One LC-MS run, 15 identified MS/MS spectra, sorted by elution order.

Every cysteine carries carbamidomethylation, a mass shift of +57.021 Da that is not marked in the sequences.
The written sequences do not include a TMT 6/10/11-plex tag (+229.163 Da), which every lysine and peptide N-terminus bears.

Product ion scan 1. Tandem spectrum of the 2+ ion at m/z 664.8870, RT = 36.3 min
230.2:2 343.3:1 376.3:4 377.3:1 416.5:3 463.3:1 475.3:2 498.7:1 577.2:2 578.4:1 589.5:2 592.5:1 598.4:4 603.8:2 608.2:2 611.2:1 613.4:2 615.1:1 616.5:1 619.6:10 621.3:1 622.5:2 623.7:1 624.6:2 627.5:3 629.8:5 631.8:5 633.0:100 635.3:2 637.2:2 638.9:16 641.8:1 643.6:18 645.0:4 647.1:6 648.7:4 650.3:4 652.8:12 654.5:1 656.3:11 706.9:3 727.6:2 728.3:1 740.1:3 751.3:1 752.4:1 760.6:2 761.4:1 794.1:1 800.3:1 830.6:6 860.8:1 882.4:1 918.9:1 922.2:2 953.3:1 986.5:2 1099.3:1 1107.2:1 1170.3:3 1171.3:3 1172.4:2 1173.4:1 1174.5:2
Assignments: 376.3 y1, 377.3 y1 isotope
Candidate: LM(ox)VYNSK
Chance of being right: 90%
Modified residues: oxidation on M2
Measured neutral mass: 1327.759 Da

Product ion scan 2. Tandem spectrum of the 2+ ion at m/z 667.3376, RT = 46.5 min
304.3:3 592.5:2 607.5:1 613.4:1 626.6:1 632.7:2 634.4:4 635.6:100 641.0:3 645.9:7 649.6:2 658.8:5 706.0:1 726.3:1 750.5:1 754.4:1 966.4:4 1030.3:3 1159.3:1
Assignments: 304.3 y2, 754.4 b4, 1030.3 b6
Candidate: YLTFM(ox)EER
Chance of being right: 90%
Modified residues: oxidation on M5
Measured neutral mass: 1332.661 Da

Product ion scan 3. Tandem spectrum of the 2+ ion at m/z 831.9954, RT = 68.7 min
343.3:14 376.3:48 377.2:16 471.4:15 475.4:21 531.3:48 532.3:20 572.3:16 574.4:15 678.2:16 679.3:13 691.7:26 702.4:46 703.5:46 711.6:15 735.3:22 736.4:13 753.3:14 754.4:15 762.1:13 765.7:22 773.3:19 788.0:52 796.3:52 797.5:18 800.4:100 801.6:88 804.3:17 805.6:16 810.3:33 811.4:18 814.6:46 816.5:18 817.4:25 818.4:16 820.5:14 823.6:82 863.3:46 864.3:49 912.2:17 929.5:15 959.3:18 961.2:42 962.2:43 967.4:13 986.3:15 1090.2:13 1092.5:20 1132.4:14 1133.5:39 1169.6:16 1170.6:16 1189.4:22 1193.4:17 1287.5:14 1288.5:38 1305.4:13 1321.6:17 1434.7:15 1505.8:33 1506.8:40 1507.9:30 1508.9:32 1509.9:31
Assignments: 343.3 b1, 376.3 y1, 377.2 y1 isotope, 471.4 b2, 475.4 y2, 572.3 b3, 574.4 y3, 735.3 b4, 736.4 b4 isotope, 800.4 y5, 863.3 b5, 1287.5 b9
Candidate: LQTYQPEVVK
Chance of being right: 99%
Modified residues: only the fixed ones
Measured neutral mass: 1661.976 Da

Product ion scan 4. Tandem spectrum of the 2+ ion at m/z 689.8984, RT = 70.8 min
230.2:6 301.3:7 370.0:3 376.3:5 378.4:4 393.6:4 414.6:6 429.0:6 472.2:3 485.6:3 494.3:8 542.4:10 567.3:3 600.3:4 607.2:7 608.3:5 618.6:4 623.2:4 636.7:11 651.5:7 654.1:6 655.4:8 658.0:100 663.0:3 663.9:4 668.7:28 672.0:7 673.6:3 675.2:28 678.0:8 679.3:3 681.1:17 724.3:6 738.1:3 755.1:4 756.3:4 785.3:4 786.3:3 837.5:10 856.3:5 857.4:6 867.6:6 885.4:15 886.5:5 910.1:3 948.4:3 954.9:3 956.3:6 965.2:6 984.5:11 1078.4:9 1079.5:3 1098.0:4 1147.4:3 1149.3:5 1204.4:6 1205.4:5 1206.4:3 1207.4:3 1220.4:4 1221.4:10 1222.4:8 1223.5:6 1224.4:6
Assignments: 301.3 b1, 494.3 y4, 542.4 b3, 623.2 y5, 655.4 b4, 681.1 parent-H2O²⁺, 724.3 y6, 756.3 b5, 837.5 y7, 867.6 b6-H2O, 885.4 b6, 886.5 b6 isotope, 948.4 y8-NH3, 984.5 b7, 1078.4 y9, 1079.5 y9 isotope
Candidate: ALQLTEVYGR
Chance of being right: 99%
Modified residues: only the fixed ones
Measured neutral mass: 1377.782 Da

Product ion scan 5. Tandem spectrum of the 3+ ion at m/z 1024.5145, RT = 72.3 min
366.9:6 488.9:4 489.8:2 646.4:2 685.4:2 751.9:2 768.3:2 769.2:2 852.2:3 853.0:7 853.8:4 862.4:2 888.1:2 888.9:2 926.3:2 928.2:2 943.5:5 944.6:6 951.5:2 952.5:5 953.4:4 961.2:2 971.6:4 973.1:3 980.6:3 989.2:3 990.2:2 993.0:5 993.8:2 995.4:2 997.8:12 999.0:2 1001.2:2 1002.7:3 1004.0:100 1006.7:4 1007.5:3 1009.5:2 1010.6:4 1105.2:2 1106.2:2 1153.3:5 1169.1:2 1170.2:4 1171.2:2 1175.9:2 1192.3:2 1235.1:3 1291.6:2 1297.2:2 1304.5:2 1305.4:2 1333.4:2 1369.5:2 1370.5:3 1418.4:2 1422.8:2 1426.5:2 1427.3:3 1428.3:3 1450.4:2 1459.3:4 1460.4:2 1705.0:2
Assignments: 366.9 y4²⁺, 488.9 y6²⁺, 646.4 y9²⁺, 888.1 y14²⁺
Candidate: DM(ox)LYSAQDQAPSVEVTDEDTVKR
Chance of being right: 90%
Modified residues: oxidation on M2
Measured neutral mass: 3070.522 Da

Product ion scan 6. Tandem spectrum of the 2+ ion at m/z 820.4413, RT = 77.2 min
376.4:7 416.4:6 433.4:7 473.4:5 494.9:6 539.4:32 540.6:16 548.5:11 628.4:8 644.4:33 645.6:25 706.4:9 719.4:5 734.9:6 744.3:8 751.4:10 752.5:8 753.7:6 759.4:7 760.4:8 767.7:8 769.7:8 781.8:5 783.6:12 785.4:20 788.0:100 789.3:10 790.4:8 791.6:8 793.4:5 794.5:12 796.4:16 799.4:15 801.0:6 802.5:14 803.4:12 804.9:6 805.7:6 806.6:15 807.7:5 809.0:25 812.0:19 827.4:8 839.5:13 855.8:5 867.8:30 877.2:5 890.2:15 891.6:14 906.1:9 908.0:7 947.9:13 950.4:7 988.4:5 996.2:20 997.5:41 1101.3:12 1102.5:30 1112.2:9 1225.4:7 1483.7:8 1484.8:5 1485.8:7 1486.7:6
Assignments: 376.4 y1, 416.4 b1, 539.4 y2, 644.4 b3, 751.4 y4, 802.5 b5
Candidate: WLDGTSPDYK
Chance of being right: 90%
Modified residues: only the fixed ones
Measured neutral mass: 1638.868 Da

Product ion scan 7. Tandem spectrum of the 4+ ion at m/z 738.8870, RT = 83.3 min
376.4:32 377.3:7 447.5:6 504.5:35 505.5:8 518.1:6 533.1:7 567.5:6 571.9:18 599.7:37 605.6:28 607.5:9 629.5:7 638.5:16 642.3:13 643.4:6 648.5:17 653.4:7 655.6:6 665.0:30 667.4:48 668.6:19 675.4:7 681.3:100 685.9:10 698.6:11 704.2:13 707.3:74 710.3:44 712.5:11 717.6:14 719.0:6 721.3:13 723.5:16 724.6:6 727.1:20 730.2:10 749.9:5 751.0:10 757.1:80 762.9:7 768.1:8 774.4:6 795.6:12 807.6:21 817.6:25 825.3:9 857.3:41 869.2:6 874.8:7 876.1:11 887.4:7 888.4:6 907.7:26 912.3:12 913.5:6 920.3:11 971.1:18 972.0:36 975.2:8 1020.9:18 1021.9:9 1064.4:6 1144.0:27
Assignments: 376.4 y1, 504.5 y2, 505.5 y2 isotope, 518.1 b5²⁺, 667.4 y3, 668.6 y3 isotope, 719.0 y11-H2O²⁺, 807.6 b10²⁺ or y5-H2O, 825.3 y5, 857.3 b11²⁺, 907.7 b12²⁺ or y14-H2O²⁺, 972.0 b13²⁺, 1144.0 b17²⁺
Candidate: M(ox)DKNASTFEDVTQVSSAYQK
Chance of being right: 99%
Modified residues: oxidation on M1
Measured neutral mass: 2951.519 Da

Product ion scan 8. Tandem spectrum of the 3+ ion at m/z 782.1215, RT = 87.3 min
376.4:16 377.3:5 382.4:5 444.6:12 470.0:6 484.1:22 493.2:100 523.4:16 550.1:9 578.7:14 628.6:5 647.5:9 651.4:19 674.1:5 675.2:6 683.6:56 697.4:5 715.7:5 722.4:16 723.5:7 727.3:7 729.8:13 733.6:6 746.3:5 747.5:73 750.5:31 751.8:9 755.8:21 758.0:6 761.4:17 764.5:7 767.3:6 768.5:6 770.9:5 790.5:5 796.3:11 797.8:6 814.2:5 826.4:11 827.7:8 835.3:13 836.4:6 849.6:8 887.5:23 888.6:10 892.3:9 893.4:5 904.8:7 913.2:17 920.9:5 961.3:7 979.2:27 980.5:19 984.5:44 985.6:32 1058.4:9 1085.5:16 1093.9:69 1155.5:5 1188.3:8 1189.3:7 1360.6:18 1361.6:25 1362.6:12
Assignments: 493.2 y5²⁺, 683.6 y9²⁺, 722.4 b4, 723.5 b4 isotope, 727.3 y10²⁺, 729.8 b12²⁺, 733.6 y2, 746.3 y11-H2O²⁺, 755.8 y11²⁺, 790.5 y3, 835.3 b5, 836.4 b5 isotope, 887.5 y4, 888.6 y4 isotope, 892.3 b6, 893.4 b6 isotope, 961.3 b7-H2O, 979.2 b7, 984.5 y5, 985.6 y5 isotope, 1058.4 b8-H2O, 1155.5 y7, 1360.6 b11
Candidate: FCGQLGSPLGNPPGKK
Chance of being right: 99%
Modified residues: only the fixed ones
Measured neutral mass: 2343.343 Da

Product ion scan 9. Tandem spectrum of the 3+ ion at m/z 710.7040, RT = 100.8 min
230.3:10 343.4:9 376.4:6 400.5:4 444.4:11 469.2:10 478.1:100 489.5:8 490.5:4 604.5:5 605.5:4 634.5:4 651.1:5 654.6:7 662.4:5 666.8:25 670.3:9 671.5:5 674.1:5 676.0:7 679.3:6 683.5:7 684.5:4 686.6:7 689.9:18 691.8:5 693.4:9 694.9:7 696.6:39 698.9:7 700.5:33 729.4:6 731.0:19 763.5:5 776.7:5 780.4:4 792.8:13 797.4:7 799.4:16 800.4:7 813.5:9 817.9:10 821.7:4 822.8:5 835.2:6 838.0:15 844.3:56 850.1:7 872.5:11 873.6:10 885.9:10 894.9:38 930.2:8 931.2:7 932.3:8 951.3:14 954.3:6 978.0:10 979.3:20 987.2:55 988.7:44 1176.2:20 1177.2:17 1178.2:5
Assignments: 343.4 b1, 444.4 b2, 478.1 y6²⁺, 662.4 y3-NH3, 666.8 y9²⁺ or b10-H2O²⁺, 670.3 b4, 676.0 b10²⁺, 679.3 y3, 731.0 y10²⁺, 763.5 y4-NH3, 780.4 y4, 799.4 b5, 800.4 b5 isotope, 844.3 y12²⁺, 885.9 y13-NH3²⁺ or y13-H2O²⁺, 894.9 y13²⁺
Candidate: LTPEEMMDSSTFKR
Chance of being right: 99%
Modified residues: only the fixed ones
Measured neutral mass: 2129.090 Da

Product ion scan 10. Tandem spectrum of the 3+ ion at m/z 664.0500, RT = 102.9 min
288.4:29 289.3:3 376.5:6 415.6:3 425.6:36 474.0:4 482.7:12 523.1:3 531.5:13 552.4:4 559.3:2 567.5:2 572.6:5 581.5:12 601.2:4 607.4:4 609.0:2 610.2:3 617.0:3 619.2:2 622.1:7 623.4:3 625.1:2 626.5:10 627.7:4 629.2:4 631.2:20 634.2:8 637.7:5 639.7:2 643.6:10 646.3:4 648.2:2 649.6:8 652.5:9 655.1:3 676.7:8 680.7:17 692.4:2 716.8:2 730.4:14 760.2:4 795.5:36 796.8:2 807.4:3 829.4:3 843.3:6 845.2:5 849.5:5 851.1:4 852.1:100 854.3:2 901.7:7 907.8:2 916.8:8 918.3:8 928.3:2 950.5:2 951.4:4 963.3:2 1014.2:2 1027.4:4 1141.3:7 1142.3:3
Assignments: 288.4 y2, 425.6 b3²⁺, 482.7 b4²⁺, 581.5 b6²⁺, 631.2 y5 or b7²⁺, 680.7 b8²⁺, 730.4 y6, 807.4 y12²⁺, 829.4 y7, 849.5 b3, 852.1 b11²⁺
Candidate: FKDNPTVVVEDLR
Chance of being right: 99%
Modified residues: only the fixed ones
Measured neutral mass: 1989.128 Da

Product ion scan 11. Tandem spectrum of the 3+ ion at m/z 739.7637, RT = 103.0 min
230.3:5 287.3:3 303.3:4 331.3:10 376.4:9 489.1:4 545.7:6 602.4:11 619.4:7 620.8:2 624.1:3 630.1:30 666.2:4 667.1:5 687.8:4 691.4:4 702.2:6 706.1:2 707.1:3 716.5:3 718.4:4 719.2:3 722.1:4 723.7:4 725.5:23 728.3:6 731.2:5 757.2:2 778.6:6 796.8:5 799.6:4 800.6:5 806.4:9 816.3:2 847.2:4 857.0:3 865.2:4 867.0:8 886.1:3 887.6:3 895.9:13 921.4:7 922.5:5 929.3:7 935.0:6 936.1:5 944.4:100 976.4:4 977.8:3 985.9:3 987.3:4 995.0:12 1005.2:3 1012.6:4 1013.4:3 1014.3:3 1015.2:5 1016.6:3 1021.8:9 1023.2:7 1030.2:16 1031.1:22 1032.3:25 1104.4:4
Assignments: 303.3 a1, 331.3 b1, 376.4 y1, 602.4 y3-NH3 or y6²⁺, 619.4 y3, 630.1 y12³⁺, 731.2 y8²⁺, 847.2 y10²⁺, 895.9 y11²⁺, 944.4 y12²⁺
Candidate: TPPTMEEILKNEK
Chance of being right: 99%
Modified residues: only the fixed ones
Measured neutral mass: 2216.269 Da

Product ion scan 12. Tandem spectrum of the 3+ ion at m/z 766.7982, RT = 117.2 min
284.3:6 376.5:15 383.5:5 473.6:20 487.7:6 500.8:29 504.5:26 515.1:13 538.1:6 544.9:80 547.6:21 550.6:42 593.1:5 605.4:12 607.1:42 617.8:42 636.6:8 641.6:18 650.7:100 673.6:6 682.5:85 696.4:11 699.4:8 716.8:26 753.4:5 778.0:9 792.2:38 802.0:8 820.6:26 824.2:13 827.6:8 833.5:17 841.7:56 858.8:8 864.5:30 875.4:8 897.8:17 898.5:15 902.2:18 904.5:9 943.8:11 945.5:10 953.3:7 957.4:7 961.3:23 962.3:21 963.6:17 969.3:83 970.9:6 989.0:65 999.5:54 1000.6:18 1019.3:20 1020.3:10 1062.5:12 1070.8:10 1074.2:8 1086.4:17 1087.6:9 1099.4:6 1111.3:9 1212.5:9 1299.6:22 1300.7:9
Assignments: 376.5 y1, 504.5 y2, 515.1 b8²⁺, 550.6 b9²⁺, 607.1 b10²⁺, 641.6 b11-H2O²⁺, 650.7 b11²⁺, 699.4 b12²⁺ or y4-NH3, 792.2 b13²⁺, 841.7 b14²⁺, 953.3 b16-H2O²⁺, 957.4 y16²⁺, 999.5 y6, 1000.6 y6 isotope, 1299.6 b11, 1300.7 b11 isotope
Candidate: RAISQSGVALSPWVIQK
Chance of being right: 99%
Modified residues: only the fixed ones
Measured neutral mass: 2297.373 Da

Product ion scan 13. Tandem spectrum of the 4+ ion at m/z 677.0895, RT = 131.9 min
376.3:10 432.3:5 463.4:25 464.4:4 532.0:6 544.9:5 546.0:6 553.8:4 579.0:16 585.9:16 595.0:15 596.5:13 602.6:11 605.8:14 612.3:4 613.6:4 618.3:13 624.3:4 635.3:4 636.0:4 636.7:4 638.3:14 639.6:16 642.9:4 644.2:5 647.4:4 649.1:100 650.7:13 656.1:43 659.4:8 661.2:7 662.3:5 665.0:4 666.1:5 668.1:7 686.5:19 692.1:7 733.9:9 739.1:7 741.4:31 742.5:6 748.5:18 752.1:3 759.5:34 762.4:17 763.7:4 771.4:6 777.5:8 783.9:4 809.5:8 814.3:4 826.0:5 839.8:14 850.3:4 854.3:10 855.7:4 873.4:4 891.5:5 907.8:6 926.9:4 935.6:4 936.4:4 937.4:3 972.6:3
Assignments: 376.3 y1, 432.3 b2, 463.4 y2, 464.4 y2 isotope, 595.0 y7²⁺, 605.8 b13³⁺, 618.3 y12³⁺, 638.3 b9²⁺, 649.1 y3 or b14³⁺, 656.1 y13³⁺, 686.5 b15³⁺, 741.4 b5, 742.5 b5 isotope, 748.5 b16³⁺, 759.5 b11²⁺, 762.4 y4, 777.5 b17³⁺, 809.5 y10²⁺, 839.8 b12²⁺, 854.3 b6, 891.5 y5
Candidate: MAPPDLPHWQDCHELWSK
Chance of being right: 99%
Modified residues: only the fixed ones
Measured neutral mass: 2704.329 Da

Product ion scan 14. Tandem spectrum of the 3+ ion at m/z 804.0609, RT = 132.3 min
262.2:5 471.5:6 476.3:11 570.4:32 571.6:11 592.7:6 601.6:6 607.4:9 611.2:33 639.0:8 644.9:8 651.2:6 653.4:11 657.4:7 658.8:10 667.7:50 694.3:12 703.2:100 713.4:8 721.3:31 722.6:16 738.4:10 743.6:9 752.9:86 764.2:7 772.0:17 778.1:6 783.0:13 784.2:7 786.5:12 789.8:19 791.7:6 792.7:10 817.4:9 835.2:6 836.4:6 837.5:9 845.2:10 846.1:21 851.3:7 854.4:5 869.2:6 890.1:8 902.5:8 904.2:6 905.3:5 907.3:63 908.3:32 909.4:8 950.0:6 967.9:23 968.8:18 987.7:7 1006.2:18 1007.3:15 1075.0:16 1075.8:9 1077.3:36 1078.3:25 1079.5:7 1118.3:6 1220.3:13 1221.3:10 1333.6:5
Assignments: 262.2 y2, 476.3 y4, 570.4 b3, 571.6 b3 isotope, 601.6 b10-H2O²⁺, 607.4 y5, 611.2 b10²⁺, 657.4 b4, 667.7 b11²⁺, 703.2 b12²⁺, 721.3 y6, 817.4 b5, 836.4 b14-H2O²⁺, 845.2 b14²⁺, 902.5 b15²⁺, 904.2 b6, 907.3 y7, 908.3 y7 isotope, 967.9 b16²⁺, 1006.2 y8, 1075.0 b18²⁺, 1077.3 y9, 1078.3 y9 isotope, 1118.3 b19²⁺, 1220.3 b10, 1221.3 b10 isotope, 1333.6 b11
Candidate: QLVSCSSDGGIAVWNMDVSR
Chance of being right: 99%
Modified residues: only the fixed ones
Measured neutral mass: 2409.161 Da

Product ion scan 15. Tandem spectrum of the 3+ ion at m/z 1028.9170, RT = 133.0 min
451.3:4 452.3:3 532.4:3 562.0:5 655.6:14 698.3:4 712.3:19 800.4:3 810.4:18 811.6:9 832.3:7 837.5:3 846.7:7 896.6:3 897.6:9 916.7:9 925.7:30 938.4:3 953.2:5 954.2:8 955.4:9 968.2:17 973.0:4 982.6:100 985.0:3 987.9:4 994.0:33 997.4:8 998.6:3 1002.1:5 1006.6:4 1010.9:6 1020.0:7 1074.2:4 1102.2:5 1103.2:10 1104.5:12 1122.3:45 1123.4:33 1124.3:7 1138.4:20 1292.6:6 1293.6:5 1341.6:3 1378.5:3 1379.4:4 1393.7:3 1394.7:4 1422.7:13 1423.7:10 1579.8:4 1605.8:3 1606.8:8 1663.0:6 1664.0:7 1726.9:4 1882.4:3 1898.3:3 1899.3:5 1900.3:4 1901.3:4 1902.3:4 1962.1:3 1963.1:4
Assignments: 562.0 y12²⁺, 655.6 b12²⁺, 712.3 b13²⁺, 810.4 y8, 811.6 y8 isotope, 837.5 b16-H2O²⁺, 846.7 b16²⁺, 916.7 b18-H2O²⁺ or y20²⁺, 925.7 b18²⁺, 938.4 y10, 955.4 a8, 973.0 b19-H2O²⁺, 994.0 y22-H2O²⁺, 1074.2 b21²⁺, 1104.5 y12-H2O, 1122.3 y12, 1123.4 y12 isotope, 1138.4 b23²⁺, 1393.7 y15, 1394.7 a13, 1422.7 b13, 1423.7 b13 isotope, 1663.0 y18, 1963.1 b19
Candidate: RPASTAGLPTAGLPTATGLPSGAPPGVATIR
Chance of being right: 90%
Modified residues: only the fixed ones
Measured neutral mass: 3083.729 Da

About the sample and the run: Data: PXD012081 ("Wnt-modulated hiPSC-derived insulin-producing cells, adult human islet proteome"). The sample under study is from Homo sapiens. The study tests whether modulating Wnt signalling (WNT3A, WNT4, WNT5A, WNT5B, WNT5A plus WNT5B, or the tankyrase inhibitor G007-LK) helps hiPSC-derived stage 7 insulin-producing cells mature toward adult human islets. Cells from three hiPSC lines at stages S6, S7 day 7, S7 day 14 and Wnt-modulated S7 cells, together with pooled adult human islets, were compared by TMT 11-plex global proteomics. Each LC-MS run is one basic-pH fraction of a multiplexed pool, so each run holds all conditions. Sample details: run type: fraction series; material: hiPSC-derived pancreatic endocrine cells and adult pancreatic islets (mixed in TMT pool); extract: basic pH reversed-phase peptide fraction. Digest: trypsin. Tandem mass spectra were obtained on Orbitrap Fusion by means of CID fragmentation. Expect fragment mass errors of up to 0.5 m/z.